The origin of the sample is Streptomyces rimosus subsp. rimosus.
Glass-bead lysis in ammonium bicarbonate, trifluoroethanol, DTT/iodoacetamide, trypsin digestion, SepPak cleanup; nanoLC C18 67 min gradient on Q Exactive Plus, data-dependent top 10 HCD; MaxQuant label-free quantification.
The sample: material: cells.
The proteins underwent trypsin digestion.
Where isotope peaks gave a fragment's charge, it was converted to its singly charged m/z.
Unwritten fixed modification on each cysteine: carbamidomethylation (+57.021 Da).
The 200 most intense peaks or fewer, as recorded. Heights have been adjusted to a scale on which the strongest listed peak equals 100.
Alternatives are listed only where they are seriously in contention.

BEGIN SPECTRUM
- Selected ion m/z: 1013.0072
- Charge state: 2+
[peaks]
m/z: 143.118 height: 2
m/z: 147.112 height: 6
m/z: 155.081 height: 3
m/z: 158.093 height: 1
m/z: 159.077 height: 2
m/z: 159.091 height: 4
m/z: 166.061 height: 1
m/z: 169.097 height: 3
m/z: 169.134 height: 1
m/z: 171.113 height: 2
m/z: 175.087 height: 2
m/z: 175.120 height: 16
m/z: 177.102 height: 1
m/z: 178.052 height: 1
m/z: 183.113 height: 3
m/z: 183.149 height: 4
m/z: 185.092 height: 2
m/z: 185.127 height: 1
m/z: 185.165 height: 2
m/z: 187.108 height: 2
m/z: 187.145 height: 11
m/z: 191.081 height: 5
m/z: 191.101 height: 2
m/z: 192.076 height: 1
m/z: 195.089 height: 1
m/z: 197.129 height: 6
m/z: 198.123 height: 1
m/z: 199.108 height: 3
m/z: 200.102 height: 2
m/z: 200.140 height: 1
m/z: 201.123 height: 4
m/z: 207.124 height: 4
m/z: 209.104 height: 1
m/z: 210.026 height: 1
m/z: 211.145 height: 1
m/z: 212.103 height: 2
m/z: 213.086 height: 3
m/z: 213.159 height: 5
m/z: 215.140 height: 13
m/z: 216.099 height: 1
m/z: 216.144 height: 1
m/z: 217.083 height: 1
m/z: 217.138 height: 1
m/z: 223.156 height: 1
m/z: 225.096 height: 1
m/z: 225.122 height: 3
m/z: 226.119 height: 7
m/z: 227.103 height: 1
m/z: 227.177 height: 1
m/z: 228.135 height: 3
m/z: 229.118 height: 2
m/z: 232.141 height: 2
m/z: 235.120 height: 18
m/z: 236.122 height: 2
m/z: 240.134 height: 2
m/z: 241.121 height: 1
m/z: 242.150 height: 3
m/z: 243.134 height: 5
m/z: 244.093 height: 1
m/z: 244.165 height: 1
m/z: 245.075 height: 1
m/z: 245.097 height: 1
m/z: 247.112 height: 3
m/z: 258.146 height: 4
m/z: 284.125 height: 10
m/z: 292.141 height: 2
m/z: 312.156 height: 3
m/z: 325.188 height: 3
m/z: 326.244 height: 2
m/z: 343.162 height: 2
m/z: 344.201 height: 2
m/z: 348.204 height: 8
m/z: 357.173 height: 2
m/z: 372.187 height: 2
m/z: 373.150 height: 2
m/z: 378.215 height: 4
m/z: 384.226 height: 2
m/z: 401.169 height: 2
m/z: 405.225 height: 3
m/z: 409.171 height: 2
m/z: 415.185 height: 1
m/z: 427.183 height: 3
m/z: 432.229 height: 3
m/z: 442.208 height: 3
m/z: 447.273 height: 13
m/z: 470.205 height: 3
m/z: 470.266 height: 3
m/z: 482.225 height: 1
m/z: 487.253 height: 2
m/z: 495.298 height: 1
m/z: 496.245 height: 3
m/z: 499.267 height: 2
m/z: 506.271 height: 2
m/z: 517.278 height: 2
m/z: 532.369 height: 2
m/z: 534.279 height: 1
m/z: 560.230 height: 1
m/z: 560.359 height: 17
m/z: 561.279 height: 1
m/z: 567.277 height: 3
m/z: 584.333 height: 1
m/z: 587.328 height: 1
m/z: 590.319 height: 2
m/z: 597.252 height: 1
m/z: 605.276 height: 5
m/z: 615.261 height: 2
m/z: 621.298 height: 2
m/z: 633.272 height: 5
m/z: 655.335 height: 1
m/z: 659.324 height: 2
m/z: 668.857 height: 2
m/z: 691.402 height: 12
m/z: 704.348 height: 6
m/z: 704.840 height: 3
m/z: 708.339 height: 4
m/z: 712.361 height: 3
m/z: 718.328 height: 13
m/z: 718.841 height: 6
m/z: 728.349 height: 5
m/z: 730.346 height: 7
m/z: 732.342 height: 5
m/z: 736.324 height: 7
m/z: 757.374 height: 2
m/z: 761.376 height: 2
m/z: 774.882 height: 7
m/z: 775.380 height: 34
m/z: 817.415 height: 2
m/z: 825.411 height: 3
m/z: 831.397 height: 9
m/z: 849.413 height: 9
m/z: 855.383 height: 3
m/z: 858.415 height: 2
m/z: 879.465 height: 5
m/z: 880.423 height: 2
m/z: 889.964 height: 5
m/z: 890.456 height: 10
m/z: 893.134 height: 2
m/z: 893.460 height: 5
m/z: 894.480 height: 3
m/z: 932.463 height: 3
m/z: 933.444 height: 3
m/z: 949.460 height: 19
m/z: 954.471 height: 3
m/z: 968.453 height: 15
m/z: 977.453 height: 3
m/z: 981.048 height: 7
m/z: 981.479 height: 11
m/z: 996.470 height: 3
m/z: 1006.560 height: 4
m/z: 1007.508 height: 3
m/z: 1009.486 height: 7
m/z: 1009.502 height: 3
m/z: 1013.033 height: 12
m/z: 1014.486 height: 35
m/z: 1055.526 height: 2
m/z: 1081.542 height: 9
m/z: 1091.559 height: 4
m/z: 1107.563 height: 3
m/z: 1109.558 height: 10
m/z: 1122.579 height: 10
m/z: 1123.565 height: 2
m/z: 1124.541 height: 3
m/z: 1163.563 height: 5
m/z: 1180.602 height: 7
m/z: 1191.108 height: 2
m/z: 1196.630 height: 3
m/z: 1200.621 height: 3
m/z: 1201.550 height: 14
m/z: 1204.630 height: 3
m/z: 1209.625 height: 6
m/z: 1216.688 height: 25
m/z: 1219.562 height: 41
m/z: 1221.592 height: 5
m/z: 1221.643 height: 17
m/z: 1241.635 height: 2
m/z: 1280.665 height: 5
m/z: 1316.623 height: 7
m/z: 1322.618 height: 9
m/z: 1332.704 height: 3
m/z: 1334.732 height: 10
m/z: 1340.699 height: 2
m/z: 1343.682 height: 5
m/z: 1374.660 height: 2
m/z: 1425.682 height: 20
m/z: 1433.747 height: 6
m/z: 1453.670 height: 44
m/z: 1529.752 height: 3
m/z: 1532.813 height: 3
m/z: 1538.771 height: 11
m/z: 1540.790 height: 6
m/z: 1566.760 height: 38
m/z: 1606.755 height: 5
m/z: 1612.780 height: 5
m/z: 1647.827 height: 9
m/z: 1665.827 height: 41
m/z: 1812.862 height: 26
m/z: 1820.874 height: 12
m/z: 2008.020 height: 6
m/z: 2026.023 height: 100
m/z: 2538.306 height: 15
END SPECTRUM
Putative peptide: ELSDPGHLTGPDPHLVLMP (confidence 99%)
PTMs: none | Molecular formula: C90H141N23O28S | Error: -1.9 ppm | Explained intensity: 29% | Cleavages seen: 9 of 18 | Protein match: Anaerobic benzoate catabolism transcriptional regulator (SRIMR7_18010, A0ABY3Z165) | Species: Streptomyces rimosus | Precursor neutral mass: 2024.000 Da | Residues the ladder does not order: E1-L2, S3-H7, T9-D12, M18-P19
Labelled peaks:
b14	1453.67
b16	1665.83
b12	1219.56
b15	1566.76
a14	1425.68
int PHLVL	560.36
b12-H2O	1201.55
int PHLV	447.27
a2	215.14
int PHLVLM	691.40
a15	1538.77
b8-H2O	831.40
b8	849.41
b16-H2O	1647.83
int PHL	348.20
b7	736.32
b13	1316.62
b15-H2O++	774.88
b2	243.13
b17++	889.96
y2	247.11
int PGHL	405.23
b3-H2O	312.16
b2-H2O	225.12
b4-H2O	427.18
int PGHLT	506.27
int PGH	292.14
int LVL	326.24
int VLM	344.20
a2 iso1	216.14